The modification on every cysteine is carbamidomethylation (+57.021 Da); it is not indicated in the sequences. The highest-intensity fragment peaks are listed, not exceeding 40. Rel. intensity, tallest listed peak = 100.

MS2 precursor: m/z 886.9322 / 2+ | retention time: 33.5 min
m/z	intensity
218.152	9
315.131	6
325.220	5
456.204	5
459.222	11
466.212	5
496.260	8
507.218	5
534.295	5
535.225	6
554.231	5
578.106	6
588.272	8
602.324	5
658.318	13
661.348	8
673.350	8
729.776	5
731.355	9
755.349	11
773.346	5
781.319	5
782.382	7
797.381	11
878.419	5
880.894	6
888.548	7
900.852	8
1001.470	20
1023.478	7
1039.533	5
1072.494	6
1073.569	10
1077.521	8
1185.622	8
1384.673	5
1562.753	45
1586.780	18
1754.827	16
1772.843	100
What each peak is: y2 218.152, y5 658.318, y9 1001.470, y10 1072.494, b5 459.222, b6 588.272, b8-NH3 755.349, p-NH3++ 878.419, p 1772.843
Matches:
#1 SVGQSELASGQAYYNAK (85%)
Modifications: none
Formula: C76H117N21O28
Calculated monoisotopic mass: 1771.8377 Da
Measured neutral mass: 1771.850 Da
Peptide ends: one end was not made by the enzyme
Order not shown by the fragments: S1-S5, S9-A12, Y13-N15, A16-K17

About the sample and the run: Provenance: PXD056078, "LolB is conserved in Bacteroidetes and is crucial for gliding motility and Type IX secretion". Sample source (organism): Flavobacterium johnsoniae. Protease: trypsin. Spectra were acquired on timsTOF Pro.